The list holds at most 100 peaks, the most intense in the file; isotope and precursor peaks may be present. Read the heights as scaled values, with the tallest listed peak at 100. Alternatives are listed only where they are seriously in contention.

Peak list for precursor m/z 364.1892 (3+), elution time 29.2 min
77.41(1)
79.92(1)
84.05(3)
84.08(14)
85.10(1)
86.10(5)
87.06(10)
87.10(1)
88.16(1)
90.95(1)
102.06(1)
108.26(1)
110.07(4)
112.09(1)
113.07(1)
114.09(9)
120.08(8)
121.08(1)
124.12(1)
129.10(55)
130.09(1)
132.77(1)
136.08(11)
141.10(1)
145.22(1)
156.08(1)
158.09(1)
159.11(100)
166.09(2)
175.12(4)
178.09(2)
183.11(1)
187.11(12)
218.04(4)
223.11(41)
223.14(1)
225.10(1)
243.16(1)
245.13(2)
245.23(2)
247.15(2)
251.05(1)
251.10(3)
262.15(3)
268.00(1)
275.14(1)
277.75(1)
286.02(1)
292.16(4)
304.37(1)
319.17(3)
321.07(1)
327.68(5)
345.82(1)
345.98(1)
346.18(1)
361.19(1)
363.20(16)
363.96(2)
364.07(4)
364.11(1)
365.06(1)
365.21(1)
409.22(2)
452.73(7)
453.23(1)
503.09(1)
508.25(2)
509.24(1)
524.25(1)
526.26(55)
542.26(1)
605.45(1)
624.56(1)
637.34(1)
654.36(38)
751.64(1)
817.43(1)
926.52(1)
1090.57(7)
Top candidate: SVSYKYTSR, 99%
Elemental formula: C48H75N13O16 | Precursor error: +0.3 ppm | Intensity explained: 66% | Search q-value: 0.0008 | From protein: Lamin-B1 (LMNB1, P20700) | Organism: Homo sapiens | Observed mass: 1089.546 Da | Residues whose order the peaks leave open: S1-V2, Y6-T7
Annotated peaks: 159.11 (a2+), 526.26 (y4+), 223.11 (internal SY-CO), 654.36 (y5+), 84.08 (K-NH3 immonium), 187.11 (b2+), 136.08 (Y immonium), 452.73 (y7++), 327.68 (y5++), 292.16 (internal YK), 175.12 (y1+), 262.15 (y2+), 251.10 (internal SY), 319.17 (y5-NH3++), 409.22 (y6++), 508.25 (y4-H2O+), 245.13 (y2-NH3+), 817.43 (y6+), 542.26 (internal SYKY), 158.09 (y1-NH3+), 637.34 (y5-NH3+), 453.23 (y7++ isotope), 112.09 (R-NH3 immonium), 509.24 (y4-NH3+)

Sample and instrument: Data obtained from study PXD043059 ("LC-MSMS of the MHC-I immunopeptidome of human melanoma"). The sample material stems from Homo sapiens. The study maps the MHC class I immunopeptidome of human melanoma to identify tumor antigens for immunotherapy. HLA class I-bound peptides were immunopurified and sequenced by LC-MS/MS, and the peptides were identified against sample-specific databases built from RNA-sequencing. The deposited runs come from several melanoma samples (cell lines or tumor tissues), each injected once or twice, with no treatment groups. Experimental condition: extract: MHC class I immunoprecipitated peptides. Digestion enzyme: none used. These spectra were measured on orbitrap.